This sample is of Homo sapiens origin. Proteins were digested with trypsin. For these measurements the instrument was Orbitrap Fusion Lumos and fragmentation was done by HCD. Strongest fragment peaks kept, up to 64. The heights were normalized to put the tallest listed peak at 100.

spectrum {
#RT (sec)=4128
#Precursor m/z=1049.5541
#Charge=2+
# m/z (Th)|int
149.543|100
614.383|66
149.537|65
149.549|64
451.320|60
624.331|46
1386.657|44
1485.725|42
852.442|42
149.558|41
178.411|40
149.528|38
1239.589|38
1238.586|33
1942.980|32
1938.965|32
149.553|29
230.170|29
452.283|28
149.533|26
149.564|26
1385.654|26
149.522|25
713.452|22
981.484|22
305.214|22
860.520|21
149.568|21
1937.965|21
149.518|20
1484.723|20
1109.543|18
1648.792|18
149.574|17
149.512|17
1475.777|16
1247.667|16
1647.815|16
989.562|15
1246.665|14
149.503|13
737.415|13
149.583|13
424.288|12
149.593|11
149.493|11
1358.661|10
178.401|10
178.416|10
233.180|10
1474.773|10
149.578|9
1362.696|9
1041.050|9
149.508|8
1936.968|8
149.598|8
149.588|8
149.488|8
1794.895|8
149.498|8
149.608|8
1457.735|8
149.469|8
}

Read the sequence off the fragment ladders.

For the precursor at m/z 1049.5541 in charge state 2+, the neutral mass is 2097.094 Da.

y series (read from the C-terminus; start 19.018, water plus a proton):
y1 451.320: +432.302 = K(+304.21)
y2 614.383: +163.063 = Y
y3 713.452: +99.069 = V
y4 860.520: +147.068 = F
y5 989.562: +129.042 = E
y7 1246.665: +257.103 = a gap consistent with A + W, or C(+57.02) + P, or E + Q
y9 1474.773: +228.108 = a gap consistent with D + L/I, or E + V, or M + P
From: last y ion; to: whole peptide (MH+); difference: 623.33 = a stretch that the mass alone does not identify

b ions in order from the N-terminus, measured from a proton (1.007):
b1 452.283: +451.276 = F with the terminal +304.21
b3 624.331: +172.048 = a gap consistent with D + G
b4 737.415: +113.084 = L/I
b5 852.442: +115.027 = D
b6 981.484: +129.042 = E
b7 1109.543: +128.059 = Q
b8 1238.586: +129.043 = E
b9 1385.654: +147.068 = F
b10 1484.723: +99.069 = V
From the final b ion to the whole peptide (MH+ minus water): 595.37 = a gap consistent with K(+304.21) + Y

Result: (tmtpro)-F[172.048 Da]LDEQEFVYK(tmtpro), incomplete where a mass is shown. L stands for leucine or isoleucine, which have the same mass.

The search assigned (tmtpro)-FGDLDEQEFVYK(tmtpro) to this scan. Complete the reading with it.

172.048 Da is GD, whose residues add up to 172.048.
The whole peptide comes to 2097.092 Da, against 2097.094 measured.

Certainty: very high, 99%
Fragment ions:
- y2, 614.383
- y1, 451.320
- b3, 624.331
- b5, 852.442
- b8 isotope, 1239.589
- b8, 1238.586
- b1, 452.283
- b9, 1385.654
- y3, 713.452
- b6, 981.484
- cleaved tag, 305.214
- y4, 860.520
- b10, 1484.723
- b7, 1109.543
- y9 isotope, 1475.777
- y7 isotope, 1247.667
- y5, 989.562
- y7, 1246.665
- b4, 737.415
- a1, 424.288
- y9, 1474.773